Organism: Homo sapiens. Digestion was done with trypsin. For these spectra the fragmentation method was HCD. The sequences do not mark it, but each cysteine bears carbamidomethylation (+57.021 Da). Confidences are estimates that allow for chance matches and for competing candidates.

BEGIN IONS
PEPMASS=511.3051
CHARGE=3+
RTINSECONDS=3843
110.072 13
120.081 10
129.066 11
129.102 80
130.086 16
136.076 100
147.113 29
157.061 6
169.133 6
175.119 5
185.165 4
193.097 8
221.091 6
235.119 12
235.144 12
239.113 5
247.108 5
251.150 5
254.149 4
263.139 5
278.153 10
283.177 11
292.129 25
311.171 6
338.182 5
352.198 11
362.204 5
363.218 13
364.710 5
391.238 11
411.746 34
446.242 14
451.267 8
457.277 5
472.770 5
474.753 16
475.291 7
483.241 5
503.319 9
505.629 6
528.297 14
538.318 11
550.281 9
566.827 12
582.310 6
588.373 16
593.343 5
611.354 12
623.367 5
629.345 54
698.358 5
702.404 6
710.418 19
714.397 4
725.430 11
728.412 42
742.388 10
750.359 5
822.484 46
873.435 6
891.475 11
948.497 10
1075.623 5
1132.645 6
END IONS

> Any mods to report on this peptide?
None to report.

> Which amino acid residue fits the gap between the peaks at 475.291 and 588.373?
Gap: 113.082 | Match: leucine or isoleucine (L/I) | Residue mass: 113.084

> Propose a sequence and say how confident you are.
KSALGPGVPHIINTK [secure, 99%]

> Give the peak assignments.
147.113 -> y1; 362.204 -> y3; 475.291 -> y4; 588.373 -> y5; 725.430 -> y6; 363.218 -> y6++; 822.484 -> y7; 411.746 -> y7++; 1075.623 -> y10; 538.318 -> y10++; 1132.645 -> y11; 566.827 -> y11++; 623.367 -> y12++; 702.404 -> y14++; 457.277 -> b5; 611.354 -> b7; 710.418 -> b8; 472.770 -> b10++; 129.102 -> y1-H2O; 130.086 -> y1-NH3; 593.343 -> b7-H2O; 505.629 -> parent-NH3+++; 254.149 -> internal-PGV; 311.171 -> internal-GPGV; 110.072 -> immonium H